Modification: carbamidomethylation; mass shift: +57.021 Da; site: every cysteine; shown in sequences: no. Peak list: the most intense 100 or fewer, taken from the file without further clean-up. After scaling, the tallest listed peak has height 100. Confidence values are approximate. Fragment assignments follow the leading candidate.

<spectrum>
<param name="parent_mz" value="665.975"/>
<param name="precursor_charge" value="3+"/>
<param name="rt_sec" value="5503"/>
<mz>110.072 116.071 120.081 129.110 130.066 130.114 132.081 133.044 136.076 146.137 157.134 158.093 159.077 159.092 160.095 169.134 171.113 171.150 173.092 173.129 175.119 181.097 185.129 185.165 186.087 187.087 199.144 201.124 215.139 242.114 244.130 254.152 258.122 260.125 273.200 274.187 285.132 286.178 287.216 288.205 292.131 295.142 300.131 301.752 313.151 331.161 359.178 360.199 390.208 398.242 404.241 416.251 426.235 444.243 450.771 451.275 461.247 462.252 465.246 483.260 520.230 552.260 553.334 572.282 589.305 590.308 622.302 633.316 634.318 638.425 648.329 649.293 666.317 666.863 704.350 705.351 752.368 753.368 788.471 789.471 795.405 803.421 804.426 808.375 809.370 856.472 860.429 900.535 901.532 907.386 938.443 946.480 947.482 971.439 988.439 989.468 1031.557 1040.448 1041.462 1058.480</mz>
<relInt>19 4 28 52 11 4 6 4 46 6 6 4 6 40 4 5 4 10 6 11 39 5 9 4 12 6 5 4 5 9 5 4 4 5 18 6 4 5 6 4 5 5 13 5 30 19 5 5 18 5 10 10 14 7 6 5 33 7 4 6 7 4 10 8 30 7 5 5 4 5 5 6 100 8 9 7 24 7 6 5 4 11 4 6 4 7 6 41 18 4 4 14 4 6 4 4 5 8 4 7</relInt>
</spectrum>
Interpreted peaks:
- 110.07: H immonium
- 136.08: Y immonium
- 158.09: y1-NH3
- 159.09: W immonium
- 160.10: W immonium 13C
- 175.12: y1
- 258.12: b2
- 390.21: y4
- 461.25: y5
- 462.25: y5 13C
- 572.28: y6-NH3
- 589.31: y6
- 590.31: y6 13C
- 622.30: b5
- 752.37: y7
- 753.37: y7 13C
- 808.38: b7
- 938.44: y8
- 971.44: b8
- 1040.45: b9-H2O
- 1058.48: b9
Candidate: AWVQHADYSWYQAGSAR (99%)
Formula: C91H122N26O26 | Theoretical neutral mass: 1994.9024 Da | Explained intensity: 30% | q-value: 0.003 | Species: Homo sapiens | Neutral mass: 1994.903 Da

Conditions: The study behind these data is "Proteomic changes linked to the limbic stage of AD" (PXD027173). This sample is of Homo sapiens origin. Sample conditions: material: brain tissue, entorhinal cortex; clinical group: Alzheimer's disease (Braak stage III-IV); extract: NAS-d3 chemical acetylation, unenriched peptides (global proteome and acetylome). Digestion: trypsin. Setup: Q Exactive HF, HCD.